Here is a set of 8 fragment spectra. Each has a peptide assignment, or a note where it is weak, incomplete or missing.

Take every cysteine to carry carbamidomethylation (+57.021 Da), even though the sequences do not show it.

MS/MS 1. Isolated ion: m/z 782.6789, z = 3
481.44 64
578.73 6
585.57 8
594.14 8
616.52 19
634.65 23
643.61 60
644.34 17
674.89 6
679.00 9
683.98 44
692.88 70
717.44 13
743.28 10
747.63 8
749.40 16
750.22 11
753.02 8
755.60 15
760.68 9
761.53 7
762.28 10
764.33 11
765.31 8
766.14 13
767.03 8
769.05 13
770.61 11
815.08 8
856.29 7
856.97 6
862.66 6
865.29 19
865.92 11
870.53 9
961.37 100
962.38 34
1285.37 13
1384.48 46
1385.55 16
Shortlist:
1) RSSIS(ph)GTEEEEVPFTPDEQK at M+1 [0.30]
2) RSS(ph)ISGTEEEEVPFTPDEQK at M+1 [0.25]
3) RS(ph)SISGTEEEEVPFTPDEQK at M+1 [0.25]
4) RSSISGT(ph)EEEEVPFTPDEQK at M+1 [0.10]
The peaks do not settle the modification site.
Interpreted peaks (first sequence):
481.44 64 y8++
578.73 6 b10++
585.57 8 n/a
594.14 8 n/a
616.52 19 n/a
634.65 23 n/a
643.61 60 b11++ or b12-H3PO4++
644.34 17 n/a
674.89 6 n/a
679.00 9 n/a
683.98 44 b12-H2O++
692.88 70 b12++
717.44 13 y6
743.28 10 n/a
747.63 8 n/a
749.40 16 n/a
750.22 11 n/a
753.02 8 n/a
755.60 15 n/a
760.68 9 n/a
761.53 7 n/a
762.28 10 n/a
764.33 11 n/a
765.31 8 n/a
766.14 13 b14-H3PO4++
767.03 8 n/a
769.05 13 b7
770.61 11 n/a
815.08 8 b14++
856.29 7 b15-H2O++
856.97 6 n/a
862.66 6 n/a
865.29 19 b15++ or b16-H3PO4++
865.92 11 n/a
870.53 9 n/a
961.37 100 y8
962.38 34 y8 isotope
1285.37 13 b11
1384.48 46 b12
1385.55 16 b12 isotope

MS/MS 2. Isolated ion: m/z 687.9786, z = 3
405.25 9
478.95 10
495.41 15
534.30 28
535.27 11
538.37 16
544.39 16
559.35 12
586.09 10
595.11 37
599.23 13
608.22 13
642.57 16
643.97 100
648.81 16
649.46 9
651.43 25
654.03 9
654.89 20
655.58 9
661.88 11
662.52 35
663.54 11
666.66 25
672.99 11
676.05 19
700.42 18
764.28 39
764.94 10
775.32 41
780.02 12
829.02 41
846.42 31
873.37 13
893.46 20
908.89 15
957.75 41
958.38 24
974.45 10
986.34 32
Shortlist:
1) RSYSS(ph)PDITQALQEEEK at M+1 [0.65]
2) RSYS(ph)SPDITQALQEEEK at M+1 [0.15]
3) RS(ph)YSSPDITQALQEEEK at M+1 [0.15]
The peaks do not settle the modification site.
Interpreted peaks (first sequence):
405.25 9 y3
478.95 10 n/a
495.41 15 b9-H3PO4++
534.30 28 y4
535.27 11 y4 isotope
538.37 16 y9++
544.39 16 b9++
559.35 12 b10-H3PO4++
586.09 10 n/a
595.11 37 y10++ or b11-H3PO4++
599.23 13 n/a
608.22 13 b10++
642.57 16 n/a
643.97 100 b11++
648.81 16 n/a
649.46 9 n/a
651.43 25 b12-H3PO4++
654.03 9 n/a
654.89 20 n/a
655.58 9 n/a
661.88 11 n/a
662.52 35 y5
663.54 11 y5 isotope
666.66 25 n/a
672.99 11 n/a
676.05 19 n/a
700.42 18 b12++
764.28 39 b13++
764.94 10 n/a
775.32 41 y6
780.02 12 b14-H3PO4++
829.02 41 b14++
846.42 31 y7
873.37 13 b7
893.46 20 b15++
908.89 15 b16-H3PO4++
957.75 41 b16++
958.38 24 n/a
974.45 10 y8
986.34 32 b8

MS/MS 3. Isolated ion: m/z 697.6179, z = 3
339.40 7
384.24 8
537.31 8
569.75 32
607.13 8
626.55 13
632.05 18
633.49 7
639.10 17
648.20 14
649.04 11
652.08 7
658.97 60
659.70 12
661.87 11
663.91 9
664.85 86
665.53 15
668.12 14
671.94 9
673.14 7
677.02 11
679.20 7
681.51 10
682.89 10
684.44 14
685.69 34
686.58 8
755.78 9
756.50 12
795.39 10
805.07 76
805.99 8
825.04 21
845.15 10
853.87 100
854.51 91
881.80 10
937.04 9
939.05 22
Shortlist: none found

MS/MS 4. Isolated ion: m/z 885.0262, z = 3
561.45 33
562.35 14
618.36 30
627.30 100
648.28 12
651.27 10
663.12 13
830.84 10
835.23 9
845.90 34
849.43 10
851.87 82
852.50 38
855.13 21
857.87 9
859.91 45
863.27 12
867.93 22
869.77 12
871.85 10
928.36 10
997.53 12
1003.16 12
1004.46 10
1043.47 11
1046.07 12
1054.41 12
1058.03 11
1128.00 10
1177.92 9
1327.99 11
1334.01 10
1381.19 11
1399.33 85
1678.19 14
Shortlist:
1) YAYFNGCSS(ph)PTAPLS(ph)PMSPPGYK at M+1 [0.60]
2) YAYFNGCS(ph)SPTAPLS(ph)PMSPPGYK at M+1 [0.20]
3) YAYFNGCSS(ph)PTAPLSPMS(ph)PPGYK at M+1 [0.05]
The peaks do not settle the modification site.
Interpreted peaks (first sequence):
561.45 33 y5
562.35 14 y5 isotope
618.36 30 y11-H2O++
627.30 100 y11++
648.28 12 y6
651.27 10 b12-H3PO4++
663.12 13 y12++
830.84 10 n/a
835.23 9 n/a
845.90 34 n/a
849.43 10 n/a
851.87 82 precursor-H3PO4+++
852.50 38 n/a
855.13 21 n/a
857.87 9 n/a
859.91 45 n/a
863.27 12 n/a
867.93 22 n/a
869.77 12 n/a
871.85 10 n/a
928.36 10 b16-H2O++
997.53 12 y18++ or b18-H3PO4++
1003.16 12 b17++
1004.46 10 n/a
1043.47 11 y9
1046.07 12 n/a
1054.41 12 y19++
1058.03 11 n/a
1128.00 10 y20++
1177.92 9 n/a
1327.99 11 n/a
1334.01 10 n/a
1381.19 11 n/a
1399.33 85 b12
1678.19 14 n/a

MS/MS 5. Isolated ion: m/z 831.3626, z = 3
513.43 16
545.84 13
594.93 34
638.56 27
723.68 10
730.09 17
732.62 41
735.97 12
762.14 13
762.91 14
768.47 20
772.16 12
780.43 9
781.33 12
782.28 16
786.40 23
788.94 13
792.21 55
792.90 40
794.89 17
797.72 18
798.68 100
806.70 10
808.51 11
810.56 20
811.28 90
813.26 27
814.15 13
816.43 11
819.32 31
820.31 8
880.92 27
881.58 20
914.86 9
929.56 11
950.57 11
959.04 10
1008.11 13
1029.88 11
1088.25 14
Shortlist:
1) TSQCSS(ph)PSLSTSPGS(ph)PTRPQIR at M+1 [0.55]
2) TSQCS(ph)SPSLSTSPGS(ph)PTRPQIR at M+1 [0.15]
3) TSQCSS(ph)PSLSTS(ph)PGSPTRPQIR at M+1 [0.10]
4) TSQCSS(ph)PSLSTSPGSPT(ph)RPQIR at M+1 [0.05]
The peaks do not settle the modification site.
Interpreted peaks (first sequence):
513.43 16 y4
545.84 13 n/a
594.93 34 y10++
638.56 27 y11++
723.68 10 n/a
730.09 17 n/a
732.62 41 y13++
735.97 12 n/a
762.14 13 n/a
762.91 14 n/a
768.47 20 n/a
772.16 12 n/a
780.43 9 n/a
781.33 12 n/a
782.28 16 n/a
786.40 23 n/a
788.94 13 y14++
792.21 55 n/a
792.90 40 n/a
794.89 17 n/a
797.72 18 n/a
798.68 100 precursor-H3PO4+++
806.70 10 n/a
808.51 11 n/a
810.56 20 n/a
811.28 90 b7-NH3
813.26 27 n/a
814.15 13 n/a
816.43 11 n/a
819.32 31 n/a
820.31 8 n/a
880.92 27 y16++
881.58 20 n/a
914.86 9 n/a
929.56 11 n/a
950.57 11 n/a
959.04 10 y18-H3PO4++
1008.11 13 y18++
1029.88 11 n/a
1088.25 14 y19++

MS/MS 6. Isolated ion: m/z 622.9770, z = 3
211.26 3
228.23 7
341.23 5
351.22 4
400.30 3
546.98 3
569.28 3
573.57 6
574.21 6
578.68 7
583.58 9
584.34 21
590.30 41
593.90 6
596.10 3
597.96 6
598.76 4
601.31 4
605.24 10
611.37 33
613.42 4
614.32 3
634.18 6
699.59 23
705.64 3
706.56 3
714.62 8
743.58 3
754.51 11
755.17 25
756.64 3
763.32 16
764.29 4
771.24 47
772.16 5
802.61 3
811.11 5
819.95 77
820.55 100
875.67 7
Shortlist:
1) VQIQLENLESS(ph)VRDR at M+1 [0.50]
2) VQIQLENLES(ph)SVRDR at M+1 [0.45]
The peaks do not settle the modification site.
Interpreted peaks (first sequence):
211.26 3 n/a
228.23 7 b2
341.23 5 b3
351.22 4 y6-H3PO4++
400.30 3 y6++
546.98 3 n/a
569.28 3 n/a
573.57 6 n/a
574.21 6 n/a
578.68 7 n/a
583.58 9 n/a
584.34 21 n/a
590.30 41 precursor-H3PO4+++
593.90 6 y10-H3PO4++
596.10 3 n/a
597.96 6 n/a
598.76 4 n/a
601.31 4 n/a
605.24 10 n/a
611.37 33 n/a
613.42 4 n/a
614.32 3 n/a
634.18 6 n/a
699.59 23 y11++
705.64 3 n/a
706.56 3 n/a
714.62 8 y12-H3PO4++
743.58 3 n/a
754.51 11 y12-H2O++
755.17 25 y12-NH3++
756.64 3 n/a
763.32 16 y12++
764.29 4 n/a
771.24 47 y13-H3PO4++
772.16 5 n/a
802.61 3 n/a
811.11 5 n/a
819.95 77 y13++
820.55 100 n/a
875.67 7 n/a

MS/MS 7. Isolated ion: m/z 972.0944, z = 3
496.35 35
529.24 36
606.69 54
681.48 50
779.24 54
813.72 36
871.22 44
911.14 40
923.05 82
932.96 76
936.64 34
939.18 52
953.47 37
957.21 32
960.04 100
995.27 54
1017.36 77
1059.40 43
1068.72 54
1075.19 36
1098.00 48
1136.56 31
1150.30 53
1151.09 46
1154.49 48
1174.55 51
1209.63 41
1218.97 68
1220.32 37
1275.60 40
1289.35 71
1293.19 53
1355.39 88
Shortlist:
1) EQAS(ph)PGETDPQS(ph)PAAIVQDLLELCGK at M+1 [0.85]
Interpreted peaks:
496.35 35 n/a
529.24 36 n/a
606.69 54 n/a
681.48 50 n/a
779.24 54 b7
813.72 36 b15++
871.22 44 n/a
911.14 40 n/a
923.05 82 n/a
932.96 76 n/a
936.64 34 n/a
939.18 52 precursor-H3PO4+++
953.47 37 n/a
957.21 32 n/a
960.04 100 y17++
995.27 54 b9
1017.36 77 y18++
1059.40 43 n/a
1068.72 54 n/a
1075.19 36 n/a
1098.00 48 b20++
1136.56 31 n/a
1150.30 53 n/a
1151.09 46 n/a
1154.49 48 b21++
1174.55 51 y10
1209.63 41 y22++
1218.97 68 b22++
1220.32 37 b11
1275.60 40 b23++
1289.35 71 b12-H3PO4
1293.19 53 y23++
1355.39 88 b24++

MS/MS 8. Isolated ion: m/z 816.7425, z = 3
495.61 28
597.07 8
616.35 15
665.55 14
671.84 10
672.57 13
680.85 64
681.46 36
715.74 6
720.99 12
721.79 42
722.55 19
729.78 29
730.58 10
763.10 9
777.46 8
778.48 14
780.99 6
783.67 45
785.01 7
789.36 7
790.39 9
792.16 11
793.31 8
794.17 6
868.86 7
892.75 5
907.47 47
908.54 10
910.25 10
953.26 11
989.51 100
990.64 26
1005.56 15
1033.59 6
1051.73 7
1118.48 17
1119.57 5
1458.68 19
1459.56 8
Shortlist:
1) SPVLRADS(ph)VPNLEPSEESLVTK at M+1 [0.60]
2) S(ph)PVLRADSVPNLEPSEESLVTK at M+1 [0.30]
The peaks do not settle the modification site.
Interpreted peaks (first sequence):
495.61 28 y9++
597.07 8 n/a
616.35 15 y11++ or b12-H3PO4++
665.55 14 b12++
671.84 10 n/a
672.57 13 n/a
680.85 64 b13-H3PO4++
681.46 36 n/a
715.74 6 n/a
720.99 12 b13-H2O++
721.79 42 y13++
722.55 19 n/a
729.78 29 b13++ or b14-H3PO4++
730.58 10 n/a
763.10 9 n/a
777.46 8 n/a
778.48 14 b14++
780.99 6 n/a
783.67 45 precursor-H3PO4+++
785.01 7 n/a
789.36 7 n/a
790.39 9 n/a
792.16 11 n/a
793.31 8 n/a
794.17 6 n/a
868.86 7 n/a
892.75 5 n/a
907.47 47 b9-H3PO4
908.54 10 b9-H3PO4 isotope
910.25 10 n/a
953.26 11 n/a
989.51 100 y9
990.64 26 y9 isotope
1005.56 15 b9
1033.59 6 y19-H3PO4++
1051.73 7 b20-H3PO4++
1118.48 17 y10
1119.57 5 y10 isotope
1458.68 19 b13
1459.56 8 b13 isotope

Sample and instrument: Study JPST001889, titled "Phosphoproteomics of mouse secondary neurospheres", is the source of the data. The sample under study is from Mus musculus. Peptides were generated by digestion with trypsin. The instrument was LTQ Orbitrap. Expect fragment mass errors of up to 0.5 m/z.